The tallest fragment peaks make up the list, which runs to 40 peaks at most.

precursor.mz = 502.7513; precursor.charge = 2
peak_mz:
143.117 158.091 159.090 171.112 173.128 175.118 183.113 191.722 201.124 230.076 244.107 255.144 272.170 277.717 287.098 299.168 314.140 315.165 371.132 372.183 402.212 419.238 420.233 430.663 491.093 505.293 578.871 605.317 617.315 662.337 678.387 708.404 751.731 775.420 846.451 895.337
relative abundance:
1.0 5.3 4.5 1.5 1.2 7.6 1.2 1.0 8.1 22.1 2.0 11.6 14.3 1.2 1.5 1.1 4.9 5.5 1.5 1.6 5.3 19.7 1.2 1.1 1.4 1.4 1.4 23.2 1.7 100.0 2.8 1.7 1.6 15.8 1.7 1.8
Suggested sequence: GGDLGWFPR - secure
Calculated monoisotopic mass: 1003.4876 Da; Mass error: +0.5 ppm; Share of listed intensity explained: 83%; Bond coverage: 6 of 8; Source protein: Peptidyl-prolyl cis-trans isomerase (At1g26550, A0A178WE75); Location: 95-103; Taxon: Arabidopsis thaliana; Measured neutral mass: 1003.488 Da
Assignments: 175.118 y1; 272.170 y2; 419.238 y3; 605.317 y4; 662.337 y5; 775.420 y6; 230.076 b3; 158.091 y1-NH3; 255.144 y2-NH3; 402.212 y3-NH3; 143.117 int LG-CO; 171.112 int LG; 244.107 int GW; 159.090 immonium W

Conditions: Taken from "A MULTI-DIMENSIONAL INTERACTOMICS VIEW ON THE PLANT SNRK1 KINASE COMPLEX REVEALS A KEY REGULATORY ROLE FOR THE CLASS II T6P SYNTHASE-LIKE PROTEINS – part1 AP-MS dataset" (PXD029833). Organism(s): Arabidopsis thaliana. The proteins had been digested by trypsin.